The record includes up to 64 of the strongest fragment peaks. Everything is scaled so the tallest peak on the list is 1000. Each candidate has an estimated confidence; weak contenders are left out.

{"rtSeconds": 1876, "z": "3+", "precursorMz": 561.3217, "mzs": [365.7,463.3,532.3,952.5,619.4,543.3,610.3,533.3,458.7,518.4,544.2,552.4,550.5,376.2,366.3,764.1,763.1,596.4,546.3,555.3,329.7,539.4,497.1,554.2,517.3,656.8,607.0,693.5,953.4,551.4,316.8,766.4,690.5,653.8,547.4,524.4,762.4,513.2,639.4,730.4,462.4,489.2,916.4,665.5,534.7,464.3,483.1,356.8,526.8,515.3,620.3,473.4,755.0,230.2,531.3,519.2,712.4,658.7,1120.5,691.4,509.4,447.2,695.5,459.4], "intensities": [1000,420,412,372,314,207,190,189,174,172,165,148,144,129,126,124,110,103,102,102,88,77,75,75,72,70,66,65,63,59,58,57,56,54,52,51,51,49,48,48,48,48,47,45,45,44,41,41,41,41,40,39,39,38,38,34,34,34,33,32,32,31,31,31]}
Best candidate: [TMT6plex]-RGTADWFGVSK[TMT6plex] [high]
Modified residues: a TMT 6/10/11-plex tag on the N-terminus and a TMT 6/10/11-plex tag on K11
Formula: C71[13C]8H122N18[15N]2O20
Calculated mass: 1680.9353 Da
Precursor mass error: +4.7 ppm
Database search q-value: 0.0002
Protein: Inactive rhomboid protein 1 (Rhbdf1, Q6PIX5)
Protein positions: 83-93
Neutral mass: 1680.943 Da
Annotation:
* 365.7 = b5²⁺
* 376.2 = y1
* 458.7 = b6²⁺
* 463.3 = y2
* 464.3 = y2+i
* 532.3 = b7²⁺
* 555.3 = p-H2O³⁺
* 610.3 = b9²⁺
* 619.4 = y4
* 653.8 = b10²⁺
* 730.4 = b5
* 766.4 = y5
* 916.4 = b6
* 952.5 = y6
* 953.4 = y6+i

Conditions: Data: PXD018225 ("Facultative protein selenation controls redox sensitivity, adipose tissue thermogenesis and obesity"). In terms of species, the sample is from Mus musculus. The peptides come from proteins digested with trypsin. The fragmentation method was CID, and the measurements were made on LTQ Orbitrap Velos. Fragment masses are of low resolution, good to about 0.5 m/z.